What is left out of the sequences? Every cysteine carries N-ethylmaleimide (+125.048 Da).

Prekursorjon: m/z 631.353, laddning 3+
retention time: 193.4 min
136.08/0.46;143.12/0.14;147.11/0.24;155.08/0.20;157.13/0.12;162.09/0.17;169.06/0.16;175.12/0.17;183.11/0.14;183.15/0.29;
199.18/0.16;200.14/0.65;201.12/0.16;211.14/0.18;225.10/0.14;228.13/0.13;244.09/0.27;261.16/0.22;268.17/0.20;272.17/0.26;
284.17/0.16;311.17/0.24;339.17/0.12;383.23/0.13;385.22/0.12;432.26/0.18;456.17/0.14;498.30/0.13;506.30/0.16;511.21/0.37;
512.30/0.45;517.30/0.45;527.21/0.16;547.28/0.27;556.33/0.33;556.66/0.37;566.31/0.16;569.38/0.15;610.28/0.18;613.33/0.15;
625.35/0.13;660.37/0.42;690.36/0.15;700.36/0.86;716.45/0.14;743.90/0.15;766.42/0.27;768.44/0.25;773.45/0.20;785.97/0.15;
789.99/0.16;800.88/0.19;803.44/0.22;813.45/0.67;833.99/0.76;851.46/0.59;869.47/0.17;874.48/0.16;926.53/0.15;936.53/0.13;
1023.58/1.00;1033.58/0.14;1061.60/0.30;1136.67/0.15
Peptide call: EGGLGDVKIPLLSDLTHK
ID confidence: confident, 99%
Competing matches: none
Modifications: none; Protein match: thioredoxin-dependent peroxiredoxin (Prx4, Q9V3Q4); Measured neutral mass: 1891.037 Da; Residues the ladder does not order: E1-G3, G5-K8
Fragment ions: y1 +K = 147.11, y2 +H = 284.17, y3 +T = 385.22, y4 +L = 498.30, y5 +D = 613.33, y6 +S = 700.36, y7 +L = 813.45, y8 +L = 926.53, y9 +P = 1023.58, y9++ = 512.30, y10 +I = 1136.67, y14++ = 768.44, b3 +EGG = 244.09, b9 = 869.47, b2-H2O = 169.06, b4-H2O = 339.17, b6-H2O = 511.21, b7-H2O = 610.28, b9-H2O = 851.46, b11-H2O = 1061.60, p-H2O+++ = 625.35, LS-H2O internal = 183.11, IP-CO internal = 183.15, LS internal = 201.12, IP internal = 211.14, GGL internal = 228.13

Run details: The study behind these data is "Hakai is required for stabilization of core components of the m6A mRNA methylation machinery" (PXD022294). Sample origin: Drosophila melanogaster. Recorded for this sample: strain: S2R+; material: cells; genotype: control knockdown (lacZ dsRNA). The proteins underwent trypsin digestion. Spectra from Q Exactive Plus, fragmentation method HCD.